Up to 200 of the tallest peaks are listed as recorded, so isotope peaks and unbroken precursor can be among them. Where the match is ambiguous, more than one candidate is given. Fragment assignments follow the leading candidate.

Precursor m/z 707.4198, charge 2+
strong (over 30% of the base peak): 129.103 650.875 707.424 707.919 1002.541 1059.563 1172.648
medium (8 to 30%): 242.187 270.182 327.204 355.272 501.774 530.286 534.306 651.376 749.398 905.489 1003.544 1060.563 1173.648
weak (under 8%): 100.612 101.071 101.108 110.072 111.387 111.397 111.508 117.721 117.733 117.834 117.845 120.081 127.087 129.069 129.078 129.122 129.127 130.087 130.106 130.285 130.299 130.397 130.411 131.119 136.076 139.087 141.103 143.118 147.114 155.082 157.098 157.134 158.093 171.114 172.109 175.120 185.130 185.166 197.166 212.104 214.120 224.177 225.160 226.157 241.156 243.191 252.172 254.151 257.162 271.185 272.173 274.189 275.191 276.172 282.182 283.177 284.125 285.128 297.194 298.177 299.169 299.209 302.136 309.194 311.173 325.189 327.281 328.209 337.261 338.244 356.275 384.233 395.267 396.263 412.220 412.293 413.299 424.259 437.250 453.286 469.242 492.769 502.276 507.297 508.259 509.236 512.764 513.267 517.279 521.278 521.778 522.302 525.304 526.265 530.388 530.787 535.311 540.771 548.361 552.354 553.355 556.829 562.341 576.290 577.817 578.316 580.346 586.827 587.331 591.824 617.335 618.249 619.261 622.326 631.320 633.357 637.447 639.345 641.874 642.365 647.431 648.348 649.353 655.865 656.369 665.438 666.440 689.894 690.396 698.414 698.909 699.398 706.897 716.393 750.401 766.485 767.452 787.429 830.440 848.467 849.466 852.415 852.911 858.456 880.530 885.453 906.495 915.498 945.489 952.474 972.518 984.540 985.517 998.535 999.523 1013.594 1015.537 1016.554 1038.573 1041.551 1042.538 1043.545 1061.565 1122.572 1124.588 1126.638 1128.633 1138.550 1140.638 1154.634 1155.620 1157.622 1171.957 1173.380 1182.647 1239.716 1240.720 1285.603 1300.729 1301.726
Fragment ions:
- 175.120: y1 +R
- 274.189: y2 +V
- 437.250: y3 +Y
- 534.306: y4 +P
- 648.348: y5 +N
- 749.398: y6 +T
- 848.467: y7 +V
- 905.489: y8 +G
- 1002.541: y9 +P
- 501.774: y9++
- 1059.563: y10 +G
- 530.286: y10++
- 1172.648: y11 +L
- 586.827: y11++
- 650.875: y12++ +K
- 242.187: b2 +IK
- 355.272: b3 +L
- 412.293: b4 +G
- 665.438: b7 +PGV
- 766.485: b8 +T
- 880.530: b9 +N
- 1140.638: b11 +PY
- 1239.716: b12 +V
- 158.093: y1-NH3
- 257.162: y2-NH3
- 517.279: y4-NH3
- 631.320: y5-NH3
- 985.517: y9-NH3
- 492.769: y9-H2O++
- 1041.551: y10-H2O
- 1042.538: y10-NH3
- 521.278: y10-H2O++
- 1154.634: y11-H2O
- 1155.620: y11-NH3
- 577.817: y11-H2O++
- 578.316: y11-NH3++
- 641.874: y12-H2O++
- 642.365: y12-NH3++
- 224.177: b2-H2O
- 225.160: b2-NH3
- 337.261: b3-H2O
- 338.244: b3-NH3
- 395.267: b4-NH3
- 548.361: b6-H2O
- 647.431: b7-H2O
- 327.281: a3
- 637.447: a7
- 698.414: parent-H2O++
- 127.087: GP-CO internal
- 129.103: GV-CO internal
- 155.082: GP internal
- 157.098: GV internal
- 212.104: NP internal
- 254.151: PGV internal
- 299.209: KLG internal
- 311.173: GPGV internal
- 325.189: LGPG internal
- 396.263: KLGP internal
- 412.220: VTNP internal
- 469.242: PGVTN internal
- 101.108: imm. K
- 136.076: imm. Y
- 243.191: b2 isotope
- 275.191: y2 isotope
- 356.275: b3 isotope
- 413.299: b4 isotope
- 502.276: y9++ isotope
- 521.778: y10-H2O++ isotope
- 530.787: y10++ isotope
- 535.311: y4 isotope
- 587.331: y11++ isotope
- 649.353: y5 isotope
- 651.376: y12++ isotope
- 666.440: b7 isotope
- 698.909: parent-H2O++ isotope
- 750.401: y6 isotope
- 849.466: y7 isotope
- 906.495: y8 isotope
- 1003.544: y9 isotope
- 1043.545: y10-NH3 isotope
- 1060.563: y10 isotope
- 1061.565: y10 2nd isotope
- 1173.648: y11 isotope
- 1240.720: b12 isotope
Best match: IKLGPGVTNPYVR
Estimated confidence: 99%
Mods: none; Chemical formula: C65H108N18O17; Cleavages seen: 12 of 12; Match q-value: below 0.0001; Taxon: Methanococcus maripaludis; Precursor neutral mass: 1412.825 Da; Order not fixed by the main ion series: none
Further peaks fit a co-eluting peptide: GLSGQGGAAVLEEAR (2+, m/z 707.87): b2 171.114, y6 716.393, y7 787.429, y9 915.498, y10 972.518

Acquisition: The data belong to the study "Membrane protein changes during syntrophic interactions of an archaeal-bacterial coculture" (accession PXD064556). Organisms in this study: Nitratidesulfovibrio vulgaris str. Hildenborough and Methanococcus maripaludis S2. The sample: material: whole cells; medium: CCMA medium, anaerobic, 37 °C; time: stationary phase. The enzyme used for digestion was trypsin. Acquired on Orbitrap Exploris 480 with HCD.